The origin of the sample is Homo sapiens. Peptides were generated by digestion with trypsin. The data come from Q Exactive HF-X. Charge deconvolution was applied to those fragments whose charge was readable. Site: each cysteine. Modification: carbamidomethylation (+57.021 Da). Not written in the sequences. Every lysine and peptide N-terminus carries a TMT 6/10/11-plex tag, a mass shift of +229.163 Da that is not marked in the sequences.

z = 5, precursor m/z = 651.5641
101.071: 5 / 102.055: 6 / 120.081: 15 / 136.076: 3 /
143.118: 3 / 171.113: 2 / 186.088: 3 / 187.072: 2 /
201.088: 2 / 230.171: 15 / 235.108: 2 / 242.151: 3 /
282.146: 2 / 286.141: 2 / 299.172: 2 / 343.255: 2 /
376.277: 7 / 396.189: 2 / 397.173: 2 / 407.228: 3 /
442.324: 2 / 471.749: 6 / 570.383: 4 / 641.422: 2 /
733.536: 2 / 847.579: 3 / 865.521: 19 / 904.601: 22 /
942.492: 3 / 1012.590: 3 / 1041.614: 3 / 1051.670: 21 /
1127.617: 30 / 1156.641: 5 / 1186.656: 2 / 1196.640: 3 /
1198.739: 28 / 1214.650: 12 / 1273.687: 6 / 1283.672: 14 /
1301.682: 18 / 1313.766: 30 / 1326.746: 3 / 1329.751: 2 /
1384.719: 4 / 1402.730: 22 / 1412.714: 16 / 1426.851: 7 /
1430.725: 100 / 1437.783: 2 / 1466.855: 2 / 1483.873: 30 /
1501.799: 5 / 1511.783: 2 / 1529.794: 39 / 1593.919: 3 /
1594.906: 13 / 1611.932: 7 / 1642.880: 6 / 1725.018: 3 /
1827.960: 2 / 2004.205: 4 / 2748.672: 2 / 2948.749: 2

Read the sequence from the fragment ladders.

At charge 5+, a precursor m/z of 651.5641 gives a neutral mass of 3252.784 Da.

Take water plus a proton (19.018) as the start and read the y series from the C-terminus:
y1 376.277: +357.259 = K(+229.16)
y2 733.536: +357.259 = K(+229.16)
y3 847.579: +114.043 = N
y4 904.601: +57.022 = G
y5 1051.670: +147.069 = F
y6 1198.739: +147.069 = F
y7 1313.766: +115.027 = D
y8 1426.851: +113.085 = L/I
y9 1483.873: +57.022 = G
y10 1611.932: +128.059 = Q
y11 1725.018: +113.086 = L/I
MH+ exceeds the last y ion by 1528.77, corresponding to a gap (residues unknown)

b ladder, starting at 1.007 for a proton, read from the N-terminus:
b(n) 865.521: +864.514 = a gap (residues unknown)
b(n) 1012.590: +147.069 = F
b(n) 1127.617: +115.027 = D
b(n) 1214.650: +87.033 = S
b(n) 1301.682: +87.032 = S
b(n) 1430.725: +129.043 = E
b(n) 1529.794: +99.069 = V
b(n) 1642.880: +113.086 = L/I
b(n) 1827.960: +185.080 = possibly A + N, or G + Q

So far the sequence reads (864.514 Da)FDSSEVLQGLDFFGNKK, with masses in place of the unread parts. Read L as L or I.

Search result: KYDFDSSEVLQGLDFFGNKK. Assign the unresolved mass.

Gap 864.514 -> [+229.1629]-K[+229.1629]YD (864.511)
The whole peptide comes to 3252.784 Da, against 3252.784 measured.

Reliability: 99%
Identified fragments: 101.07 Q immonium, 102.06 E immonium, 120.08 F immonium, 136.08 Y immonium, 143.12 internal-GL-CO, 171.11 internal-GL, 186.09 internal-QG, 230.17 intact tag, 242.15 internal-LQ, 286.14 internal-GLD, 299.17 internal-LQG, 376.28 y1, 733.54 y2, 847.58 y3, 865.52 b3, 904.60 y4, 1012.59 b4, 1051.67 y5, 1127.62 b5, 1186.66 a6, 1196.64 b6-H2O, 1198.74 y6, 1214.65 b6, 1273.69 a7, 1283.67 b7-H2O, 1301.68 b7, 1313.77 y7, 1402.73 a8, 1412.71 b8-H2O, 1426.85 y8, 1430.73 b8, 1466.86 y9-NH3, 1483.87 y9, 1501.80 a9, 1511.78 b9-H2O, 1529.79 b9, 1593.92 y10-H2O, 1594.91 y10-NH3, 1611.93 y10, 1642.88 b10, 1725.02 y11, 1827.96 b12